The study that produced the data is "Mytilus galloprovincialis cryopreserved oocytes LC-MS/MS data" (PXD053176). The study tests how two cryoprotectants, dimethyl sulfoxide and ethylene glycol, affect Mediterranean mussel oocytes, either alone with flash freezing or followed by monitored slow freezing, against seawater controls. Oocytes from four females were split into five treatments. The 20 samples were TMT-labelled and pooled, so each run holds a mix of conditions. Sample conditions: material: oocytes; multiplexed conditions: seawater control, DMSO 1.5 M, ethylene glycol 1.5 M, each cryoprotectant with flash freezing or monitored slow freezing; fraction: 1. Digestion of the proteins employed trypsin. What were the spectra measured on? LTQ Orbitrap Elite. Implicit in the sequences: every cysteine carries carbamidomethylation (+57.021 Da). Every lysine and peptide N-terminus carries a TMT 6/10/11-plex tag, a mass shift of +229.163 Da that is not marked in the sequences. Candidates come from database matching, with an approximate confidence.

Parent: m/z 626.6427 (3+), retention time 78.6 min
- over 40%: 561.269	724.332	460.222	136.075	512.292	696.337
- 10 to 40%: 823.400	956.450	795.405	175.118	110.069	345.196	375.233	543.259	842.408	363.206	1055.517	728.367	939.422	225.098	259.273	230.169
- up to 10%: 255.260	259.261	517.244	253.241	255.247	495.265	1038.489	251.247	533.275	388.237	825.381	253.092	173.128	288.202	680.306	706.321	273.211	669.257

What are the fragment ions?
* 110.069 = immonium H
* 136.075 = immonium Y
* 175.118 = y1+
* 225.098 = internal HS
* 230.169 = tag ion
* 253.092 = internal DH
* 288.202 = y2+
* 345.196 = b1+
* 375.233 = y3+
* 460.222 = b2+
* 495.265 = y4-NH3+
* 512.292 = y4+
* 533.275 = a3+
* 543.259 = b3-H2O+
* 561.269 = b3+
* 696.337 = a4+
* 706.321 = b4-H2O+
* 724.332 = b4+
* 728.367 = y6+
* 795.405 = a5+
* 823.400 = b5+
* 825.381 = y7-NH3+
* 842.408 = y7+
* 939.422 = y8-NH3+
* 956.450 = y8+
* 1038.489 = y9-NH3+
* 1055.517 = y9+

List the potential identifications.
DN(+0.98)TYVVNNTDHSIR (0.99)